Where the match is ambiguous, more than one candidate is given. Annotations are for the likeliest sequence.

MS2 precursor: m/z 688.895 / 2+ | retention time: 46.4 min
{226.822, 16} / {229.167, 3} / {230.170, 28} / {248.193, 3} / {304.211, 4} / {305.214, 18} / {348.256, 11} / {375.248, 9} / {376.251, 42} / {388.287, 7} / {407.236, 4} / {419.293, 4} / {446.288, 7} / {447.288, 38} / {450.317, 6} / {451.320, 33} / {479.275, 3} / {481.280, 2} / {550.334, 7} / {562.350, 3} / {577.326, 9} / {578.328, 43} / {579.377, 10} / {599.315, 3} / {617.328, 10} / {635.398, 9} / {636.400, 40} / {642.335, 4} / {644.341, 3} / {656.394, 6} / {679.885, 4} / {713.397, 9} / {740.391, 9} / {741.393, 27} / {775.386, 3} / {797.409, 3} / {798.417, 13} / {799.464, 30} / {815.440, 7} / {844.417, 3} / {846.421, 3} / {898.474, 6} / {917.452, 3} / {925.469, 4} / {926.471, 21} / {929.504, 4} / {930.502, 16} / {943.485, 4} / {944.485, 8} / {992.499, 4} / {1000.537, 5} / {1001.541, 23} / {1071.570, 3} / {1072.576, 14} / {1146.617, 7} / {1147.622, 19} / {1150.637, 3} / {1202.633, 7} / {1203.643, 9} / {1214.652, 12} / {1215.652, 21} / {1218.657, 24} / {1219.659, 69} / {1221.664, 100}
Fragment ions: {"y1 +K[TMTpro]": 451.32, "y2 +Q": 579.38, "y3 +G": 636.40, "y4 +Y": 799.46, "y5 +M": 930.50, "y6 +A": 1001.54, "b1 +[TMTpro]-A": 376.25, "b2 +A": 447.29, "b3 +M": 578.33, "b4 +Y": 741.39, "b5 +G": 798.42, "b6 +Q": 926.47, "y2-NH3": 562.35, "a1": 348.26, "a2": 419.29, "a3": 550.33, "a4": 713.40, "a6": 898.47, "prec-H2O++": 679.89, "intact tag": 305.21}
Best hit: [TMTpro]-AAMYGQK[TMTpro] (almost certain)
Molecular formula: C49[13C]14H103N11[15N]4O16S; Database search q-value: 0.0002; Residues the ladder does not order: none

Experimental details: The proteins underwent trypsin digestion. Run on Orbitrap Fusion Lumos.